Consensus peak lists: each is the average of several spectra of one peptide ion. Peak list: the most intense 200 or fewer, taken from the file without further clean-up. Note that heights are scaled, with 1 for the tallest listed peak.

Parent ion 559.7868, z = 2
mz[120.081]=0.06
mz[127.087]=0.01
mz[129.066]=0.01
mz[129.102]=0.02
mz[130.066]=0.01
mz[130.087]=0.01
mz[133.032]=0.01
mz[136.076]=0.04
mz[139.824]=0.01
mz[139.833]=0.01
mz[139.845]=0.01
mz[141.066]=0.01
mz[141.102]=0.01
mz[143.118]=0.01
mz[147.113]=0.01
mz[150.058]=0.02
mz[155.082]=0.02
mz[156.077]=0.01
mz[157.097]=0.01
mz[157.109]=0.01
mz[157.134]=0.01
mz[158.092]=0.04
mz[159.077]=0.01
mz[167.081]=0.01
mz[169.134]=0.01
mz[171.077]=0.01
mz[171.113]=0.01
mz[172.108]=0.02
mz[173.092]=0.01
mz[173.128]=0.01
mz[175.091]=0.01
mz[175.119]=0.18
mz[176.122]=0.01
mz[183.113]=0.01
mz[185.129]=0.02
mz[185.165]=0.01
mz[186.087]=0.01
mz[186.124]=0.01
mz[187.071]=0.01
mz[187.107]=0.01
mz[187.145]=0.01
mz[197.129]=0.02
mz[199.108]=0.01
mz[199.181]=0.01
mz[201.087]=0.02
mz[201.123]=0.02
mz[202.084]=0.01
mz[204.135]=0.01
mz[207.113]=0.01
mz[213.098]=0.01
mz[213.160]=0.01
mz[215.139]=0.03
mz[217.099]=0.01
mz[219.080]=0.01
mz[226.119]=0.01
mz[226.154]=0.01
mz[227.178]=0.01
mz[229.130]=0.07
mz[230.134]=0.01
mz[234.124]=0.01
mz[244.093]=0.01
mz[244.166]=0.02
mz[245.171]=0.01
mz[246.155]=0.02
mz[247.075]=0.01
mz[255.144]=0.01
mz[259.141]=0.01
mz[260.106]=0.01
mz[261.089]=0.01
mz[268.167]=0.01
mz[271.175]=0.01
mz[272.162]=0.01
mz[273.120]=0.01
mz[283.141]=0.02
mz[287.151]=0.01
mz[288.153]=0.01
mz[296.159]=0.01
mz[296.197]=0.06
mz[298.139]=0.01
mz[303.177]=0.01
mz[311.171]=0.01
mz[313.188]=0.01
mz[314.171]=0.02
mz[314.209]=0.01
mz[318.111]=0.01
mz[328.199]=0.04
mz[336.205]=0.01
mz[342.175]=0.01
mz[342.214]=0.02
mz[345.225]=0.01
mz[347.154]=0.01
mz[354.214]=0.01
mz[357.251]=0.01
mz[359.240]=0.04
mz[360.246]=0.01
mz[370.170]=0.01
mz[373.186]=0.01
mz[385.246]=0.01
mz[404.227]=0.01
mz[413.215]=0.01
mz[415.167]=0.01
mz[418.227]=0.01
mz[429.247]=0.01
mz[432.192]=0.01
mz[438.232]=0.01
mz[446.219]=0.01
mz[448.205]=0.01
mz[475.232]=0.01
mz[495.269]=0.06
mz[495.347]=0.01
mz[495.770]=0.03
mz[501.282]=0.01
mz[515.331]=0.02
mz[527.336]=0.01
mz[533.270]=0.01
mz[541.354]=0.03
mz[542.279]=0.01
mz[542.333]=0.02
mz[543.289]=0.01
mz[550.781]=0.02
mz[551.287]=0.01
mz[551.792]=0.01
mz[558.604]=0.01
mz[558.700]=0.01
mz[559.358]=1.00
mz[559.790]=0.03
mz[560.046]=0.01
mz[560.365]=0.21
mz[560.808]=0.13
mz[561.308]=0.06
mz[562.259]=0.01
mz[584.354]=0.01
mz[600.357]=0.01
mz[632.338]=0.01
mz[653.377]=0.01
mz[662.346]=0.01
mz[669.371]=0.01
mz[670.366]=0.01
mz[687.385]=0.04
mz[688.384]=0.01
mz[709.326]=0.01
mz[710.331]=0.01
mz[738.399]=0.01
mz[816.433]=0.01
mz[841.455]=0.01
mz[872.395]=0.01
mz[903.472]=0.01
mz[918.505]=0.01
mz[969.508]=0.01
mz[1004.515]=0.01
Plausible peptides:
* KPQFVSPGQM 0.90
Monoisotopic mass: 1117.5590 Da
Species: Escherichia coli
Peak annotations: 120.081 -> Imm-F | 150.058 -> y1 | 226.154 -> b2 | 260.106 -> y2-H2O | 261.089 -> y2-NH3 | 318.111 -> y3-NH3 | 336.205 -> b3-H2O | 354.214 -> b3 | 415.167 -> y4-NH3 | 432.192 -> y4 | 501.282 -> b4 | 550.781 -> prec-H2O 2+ | 551.287 -> prec-H2O 2+ iso1 | 551.792 -> prec-H2O 2+ iso2 | 559.790 -> prec 2+ | 600.357 -> b5 | 669.371 -> b6-H2O | 670.366 -> b6-H2O iso1 | 687.385 -> b6 | 688.384 -> b6 iso1 | 841.455 -> b8 | 969.508 -> b9

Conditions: The specimen is from Escherichia coli. The technique used to fragment the peptides was HCD.